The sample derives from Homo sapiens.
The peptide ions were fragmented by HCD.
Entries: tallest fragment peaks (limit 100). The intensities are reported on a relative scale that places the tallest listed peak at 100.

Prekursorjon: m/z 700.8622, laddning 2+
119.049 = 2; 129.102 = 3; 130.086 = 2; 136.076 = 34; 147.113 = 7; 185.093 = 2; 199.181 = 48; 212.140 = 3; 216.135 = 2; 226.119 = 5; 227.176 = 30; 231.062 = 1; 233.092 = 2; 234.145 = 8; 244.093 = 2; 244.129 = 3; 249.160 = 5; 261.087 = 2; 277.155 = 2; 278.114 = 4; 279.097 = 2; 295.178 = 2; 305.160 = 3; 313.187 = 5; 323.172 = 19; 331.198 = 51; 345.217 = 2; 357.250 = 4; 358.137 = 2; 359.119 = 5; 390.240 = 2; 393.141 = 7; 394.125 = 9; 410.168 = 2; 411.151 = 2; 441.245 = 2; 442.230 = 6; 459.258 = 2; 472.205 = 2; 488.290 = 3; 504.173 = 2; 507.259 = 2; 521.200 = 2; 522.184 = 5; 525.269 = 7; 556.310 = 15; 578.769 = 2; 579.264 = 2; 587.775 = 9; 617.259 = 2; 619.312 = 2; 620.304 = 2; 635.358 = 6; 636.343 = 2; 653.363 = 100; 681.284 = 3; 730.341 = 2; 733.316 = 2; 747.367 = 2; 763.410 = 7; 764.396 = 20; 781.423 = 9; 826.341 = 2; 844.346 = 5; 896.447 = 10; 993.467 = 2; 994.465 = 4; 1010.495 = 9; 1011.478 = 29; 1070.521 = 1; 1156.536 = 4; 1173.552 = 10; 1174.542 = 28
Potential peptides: {"LLYN[Deamidated]DQPPQPSK": 0.85, "LLYNDQPPQPSK at M+1": 0.05}
Modified residues: deamidation on N4
Elemental formula: C63H97N15O21
Matched intensity: 84%
Bonds covered: 10 of 11
Source protein: Deoxyribonuclease-2-alpha (DNASE2, O00115)
Protein positions: 93-104
Residues the ladder does not order: none
Marked peaks (top candidate): 129.102 (y1-H2O), 130.086 (y1-NH3), 136.076 (Y immonium), 147.113 (y1), 185.093 (internal PS), 199.181 (a2), 216.135 (y2-H2O), 226.119 (internal QP), 227.176 (b2), 231.062 (internal N[Deamidated]D), 234.145 (y2), 244.093 (internal DQ), 249.160 (internal LY-CO), 277.155 (internal LY), 279.097 (internal YN[Deamidated]), 313.187 (y3-H2O), 323.172 (internal QPP), 331.198 (y3), 359.119 (internal N[Deamidated]DQ), 390.240 (b3), 394.125 (internal YN[Deamidated]D), 441.245 (y4-H2O), 442.230 (y4-NH3), 459.258 (y4), 507.259 (internal PPQPS), 522.184 (internal YN[Deamidated]DQ), 556.310 (y5), 578.769 (y10-H2O++), 579.264 (y10-NH3++), 587.775 (y10++), 635.358 (y6-H2O), 636.343 (y6-NH3), 653.363 (y6), 730.341 (b6-H2O), 763.410 (y7-H2O), 764.396 (y7-NH3), 781.423 (y7), 896.447 (y8), 993.467 (y9-H2O), 1011.478 (y9), 1070.521 (b9), 1156.536 (y10-H2O), 1174.542 (y10)